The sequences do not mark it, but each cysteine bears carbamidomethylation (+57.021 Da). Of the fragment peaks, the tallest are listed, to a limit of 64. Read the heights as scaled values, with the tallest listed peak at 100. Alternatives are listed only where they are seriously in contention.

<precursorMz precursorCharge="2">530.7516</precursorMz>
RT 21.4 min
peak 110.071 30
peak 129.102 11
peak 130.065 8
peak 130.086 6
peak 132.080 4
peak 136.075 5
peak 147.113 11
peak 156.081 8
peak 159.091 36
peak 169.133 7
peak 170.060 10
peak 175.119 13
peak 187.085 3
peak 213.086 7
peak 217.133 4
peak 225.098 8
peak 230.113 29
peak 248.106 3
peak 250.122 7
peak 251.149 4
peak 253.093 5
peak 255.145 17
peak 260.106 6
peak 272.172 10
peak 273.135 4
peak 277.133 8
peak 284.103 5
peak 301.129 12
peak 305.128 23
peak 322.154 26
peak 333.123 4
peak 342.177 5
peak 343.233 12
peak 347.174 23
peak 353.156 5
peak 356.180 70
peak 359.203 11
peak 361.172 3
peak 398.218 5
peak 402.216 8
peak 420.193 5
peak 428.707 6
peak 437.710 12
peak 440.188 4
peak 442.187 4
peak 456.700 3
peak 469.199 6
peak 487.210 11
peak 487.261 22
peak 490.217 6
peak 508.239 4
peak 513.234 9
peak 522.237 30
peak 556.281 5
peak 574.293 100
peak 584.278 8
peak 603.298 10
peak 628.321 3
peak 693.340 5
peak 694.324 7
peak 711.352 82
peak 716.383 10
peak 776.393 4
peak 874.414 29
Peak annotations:
ion	m/z
y5	574.293
y6	711.352
y6(2+)	356.180
Imm-W	159.091
Imm-H	110.071
precursor-NH3(2+)	522.237
y7	874.414
a2	322.154
y6-H2O(2+)	347.174
y4	487.261
y2-NH3	255.145
y1	175.119
internal-YH	301.129
y7(2+)	437.710
b3	487.210
y3	359.203
y2	272.172
internal-HS	225.098
y6-NH3	694.324
b3-H2O	469.199
y7-H2O(2+)	428.707
Imm-Y	136.075
y5-H2O	556.281
y3-NH3	342.177
y6-H2O	693.340
internal-HSQ	353.156
internal-HSQS	440.188
internal-YH-CO	273.135
Top candidate: WYHSQSPR
Probability: 0.99
Other contenders: n/a
PTMs: none
Molecular formula: C48H65N15O13
Calculated mass: 1059.4886 Da
Error: +0.0 ppm
Matched intensity: 69%
Bond coverage: 7 of 7
Species: Homo sapiens

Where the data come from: Origin (species): Homo sapiens. Recorded for this sample: clinical group: histologically normal; time: adult; material: B cells; extract: basic reversed-phase peptide fractionation; method: basic reversed-phase fractionation, LTQ Orbitrap Elite; fraction: 06. Tandem mass spectra were obtained by HCD.